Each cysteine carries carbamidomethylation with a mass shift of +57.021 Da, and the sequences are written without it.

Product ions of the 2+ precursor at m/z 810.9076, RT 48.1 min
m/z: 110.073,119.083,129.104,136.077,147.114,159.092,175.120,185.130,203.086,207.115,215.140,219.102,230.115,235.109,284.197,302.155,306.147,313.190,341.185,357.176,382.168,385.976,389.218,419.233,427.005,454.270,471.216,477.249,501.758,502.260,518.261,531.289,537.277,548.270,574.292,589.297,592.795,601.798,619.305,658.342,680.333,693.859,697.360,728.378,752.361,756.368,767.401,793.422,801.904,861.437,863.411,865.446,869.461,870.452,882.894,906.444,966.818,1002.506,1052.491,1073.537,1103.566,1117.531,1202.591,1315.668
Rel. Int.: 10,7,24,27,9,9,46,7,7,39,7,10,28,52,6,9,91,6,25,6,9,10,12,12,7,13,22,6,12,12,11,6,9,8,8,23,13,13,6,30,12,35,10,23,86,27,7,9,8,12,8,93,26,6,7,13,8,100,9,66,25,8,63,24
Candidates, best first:
  SFALEAHLYAEVDR (prob. 99%)
Formula: C73H109N19O23
Precursor mass error: +3.9 ppm
Explained intensity: 75%
Bond coverage: 12 of 13
Protein: Protein DBF4 homolog B (DBF4B, Q8NFT6)
Protein positions: 322-335
Organism: Homo sapiens
Precursor neutral mass: 1619.801 Da
Order not shown by the fragments: V12-D13
Fragment annotation: 175.120 y1; 389.218 y3; 518.261 y4; 589.297 y5; 752.361 y6; 865.446 y7; 1002.506 y8; 501.758 y8++; 1073.537 y9; 537.277 y9++; 1202.591 y10; 601.798 y10++; 1315.668 y11; 658.342 y11++; 693.859 y12++; 767.401 y13++; 235.109 b2; 306.147 b3; 419.233 b4; 548.270 b5; 619.305 b6; 756.368 b7; 869.461 b8; 1103.566 b10; 592.795 y10-H2O++; 207.115 a2; 728.378 a7; 801.904 prec-H2O++; 185.130 int. AL; 110.073 imm. H; 136.077 imm. Y; 502.260 y8++ isotope

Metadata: The sample material stems from Homo sapiens. Protein cleavage by trypsin. For these spectra the fragmentation method was HCD.